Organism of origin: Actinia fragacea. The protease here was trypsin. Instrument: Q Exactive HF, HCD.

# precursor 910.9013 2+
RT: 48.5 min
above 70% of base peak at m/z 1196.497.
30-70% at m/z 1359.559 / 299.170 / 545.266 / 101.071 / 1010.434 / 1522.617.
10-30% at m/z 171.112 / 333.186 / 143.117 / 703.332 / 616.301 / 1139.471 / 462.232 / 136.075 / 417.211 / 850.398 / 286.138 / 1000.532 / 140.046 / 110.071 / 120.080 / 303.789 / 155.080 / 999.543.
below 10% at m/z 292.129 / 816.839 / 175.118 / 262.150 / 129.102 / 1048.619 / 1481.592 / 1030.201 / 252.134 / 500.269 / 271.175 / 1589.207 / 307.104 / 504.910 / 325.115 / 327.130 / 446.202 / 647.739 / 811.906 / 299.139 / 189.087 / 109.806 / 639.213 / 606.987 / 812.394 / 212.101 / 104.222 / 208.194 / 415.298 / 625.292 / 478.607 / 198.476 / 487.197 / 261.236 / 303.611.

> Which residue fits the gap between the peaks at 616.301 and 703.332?
The separation is 87.031, consistent with serine (S) at residue mass 87.032.

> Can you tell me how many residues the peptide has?
Residues: 16.

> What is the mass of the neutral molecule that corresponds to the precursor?
Computed: 1819.788 Da. Method: (m/z − 1.00728) × 2.

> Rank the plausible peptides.
1. GLQYYGEC[+57.0215]FSAPDASR	firm, 99%

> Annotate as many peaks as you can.
- y1, 175.118
- y2, 262.150
- y3, 333.186
- y5, 545.266
- y6, 616.301
- y7, 703.332
- y8, 850.398
- y9, 1010.434
- y10, 1139.471
- y11, 1196.497
- y12, 1359.559
- y13, 1522.617
- b2, 171.112
- b3, 299.170
- b4, 462.232
- b5, 625.292
- y14-H2O++, 816.839
- a2, 143.117
- a3, 271.175
- internal-QY, 292.129
- internal-YY-CO, 299.139
- internal-YY, 327.130
- Q immonium, 101.071
- F immonium, 120.080
- Y immonium, 136.075

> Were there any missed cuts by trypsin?
There are none.